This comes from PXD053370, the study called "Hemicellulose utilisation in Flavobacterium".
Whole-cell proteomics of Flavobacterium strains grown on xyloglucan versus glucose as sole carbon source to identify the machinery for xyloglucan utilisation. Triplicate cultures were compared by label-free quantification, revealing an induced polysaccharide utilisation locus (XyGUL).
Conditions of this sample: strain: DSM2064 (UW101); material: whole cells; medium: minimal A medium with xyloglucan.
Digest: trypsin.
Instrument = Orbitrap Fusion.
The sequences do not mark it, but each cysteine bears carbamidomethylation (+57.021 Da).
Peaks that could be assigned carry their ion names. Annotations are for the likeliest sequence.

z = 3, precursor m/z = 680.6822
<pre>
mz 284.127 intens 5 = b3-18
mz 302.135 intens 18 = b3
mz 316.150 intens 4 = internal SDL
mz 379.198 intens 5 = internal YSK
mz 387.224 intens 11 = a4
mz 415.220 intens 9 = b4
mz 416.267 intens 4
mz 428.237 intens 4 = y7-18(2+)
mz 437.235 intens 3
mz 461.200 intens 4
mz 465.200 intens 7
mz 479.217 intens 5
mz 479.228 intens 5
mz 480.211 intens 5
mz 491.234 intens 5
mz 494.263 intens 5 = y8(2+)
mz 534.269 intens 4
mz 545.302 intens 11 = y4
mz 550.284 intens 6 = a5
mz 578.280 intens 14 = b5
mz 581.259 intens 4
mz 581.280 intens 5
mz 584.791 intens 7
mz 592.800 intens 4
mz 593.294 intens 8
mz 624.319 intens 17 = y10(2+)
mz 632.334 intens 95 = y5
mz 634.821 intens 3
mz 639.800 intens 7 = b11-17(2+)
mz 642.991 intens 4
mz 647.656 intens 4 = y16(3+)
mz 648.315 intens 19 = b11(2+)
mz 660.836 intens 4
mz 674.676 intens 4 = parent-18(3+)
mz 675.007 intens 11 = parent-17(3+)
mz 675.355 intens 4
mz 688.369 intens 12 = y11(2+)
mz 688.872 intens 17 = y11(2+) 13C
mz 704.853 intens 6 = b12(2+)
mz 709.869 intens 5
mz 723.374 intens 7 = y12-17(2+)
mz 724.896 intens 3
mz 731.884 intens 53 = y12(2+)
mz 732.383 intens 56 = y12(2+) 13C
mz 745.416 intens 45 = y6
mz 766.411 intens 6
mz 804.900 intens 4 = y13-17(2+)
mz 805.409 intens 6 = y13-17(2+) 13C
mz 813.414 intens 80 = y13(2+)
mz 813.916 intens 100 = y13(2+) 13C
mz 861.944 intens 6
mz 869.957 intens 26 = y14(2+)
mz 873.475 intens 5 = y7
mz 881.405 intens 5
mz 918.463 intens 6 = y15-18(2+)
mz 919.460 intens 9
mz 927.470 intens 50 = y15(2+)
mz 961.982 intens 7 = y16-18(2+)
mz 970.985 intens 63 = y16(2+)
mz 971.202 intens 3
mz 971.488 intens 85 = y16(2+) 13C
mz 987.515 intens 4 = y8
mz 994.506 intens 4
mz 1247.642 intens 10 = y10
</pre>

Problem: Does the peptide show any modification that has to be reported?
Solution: No, none to report.

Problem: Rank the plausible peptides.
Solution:
* VSDLYSKPYNQISEQLR - near certain, 99%